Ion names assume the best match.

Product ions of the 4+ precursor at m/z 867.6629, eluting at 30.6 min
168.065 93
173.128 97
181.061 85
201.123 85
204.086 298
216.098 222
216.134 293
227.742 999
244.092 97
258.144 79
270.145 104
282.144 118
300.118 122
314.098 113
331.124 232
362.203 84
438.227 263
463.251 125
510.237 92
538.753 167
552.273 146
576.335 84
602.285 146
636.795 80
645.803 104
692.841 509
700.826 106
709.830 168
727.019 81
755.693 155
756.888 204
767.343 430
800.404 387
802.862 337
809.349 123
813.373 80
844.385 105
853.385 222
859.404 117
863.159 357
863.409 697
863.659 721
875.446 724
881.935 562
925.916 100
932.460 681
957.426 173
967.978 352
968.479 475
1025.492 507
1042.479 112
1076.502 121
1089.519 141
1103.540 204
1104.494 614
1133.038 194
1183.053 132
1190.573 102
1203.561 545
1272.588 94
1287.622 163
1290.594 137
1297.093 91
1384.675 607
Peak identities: 173.128 a2; 201.123 b2; 216.098 int. SQ; 216.134 int. SK; 244.092 int. QD; 258.144 y2-17; 270.145 b3-18; 282.144 int. PPS; 300.118 int. PSD; 331.124 int. SQD; 362.203 y3; 438.227 y8(2+); 463.251 y4; 510.237 int. PPSPM; 552.273 y10(2+); 576.335 y5; 602.285 b12(2+); 636.795 b13-18(2+); 645.803 b13(2+); 692.841 y13(2+); 700.826 b14-18(2+); 709.830 b14(2+); 755.693 y21(3+); 756.888 y14(2+); 767.343 b15(2+); 800.404 y15(2+); 802.862 b16(2+); 813.373 b8; 844.385 b17-18(2+); 853.385 b17(2+); 863.159 prec-18(4+); 863.409 prec-17(4+); 863.659 prec-17(4+) iso1; 875.446 y8; 881.935 y16(2+); 925.916 b18-18(2+); 932.460 y17(2+); 957.426 b10; 967.978 y18(2+); 968.479 y18(2+) iso1; 1025.492 y19(2+); 1042.479 b20(2+); 1076.502 a11; 1089.519 y20(2+); 1103.540 y10; 1104.494 b11; 1133.038 y21(2+); 1183.053 b23(2+); 1190.573 y11; 1203.561 b12; 1272.588 b13-18; 1287.622 y12; 1290.594 b13; 1297.093 b25(2+); 1384.675 y13
Match: LSSVSSHDSGFVSQDATYSKPPSPMPSDITSQK
Posterior probability: 0.99
Formula: C148H231N39O55S
Mass error: +0.8 ppm
Cleavages seen: 20 of 32
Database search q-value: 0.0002
Observed mass: 3466.622 Da
Order not shown by the fragments: L1-S2, S3-D8, S9-G10, P24-M25, P26-D28, S31-K33

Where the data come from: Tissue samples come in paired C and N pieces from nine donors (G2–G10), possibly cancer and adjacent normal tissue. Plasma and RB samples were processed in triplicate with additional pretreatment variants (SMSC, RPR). Digested with trypsin. Which fragmentation method? HCD.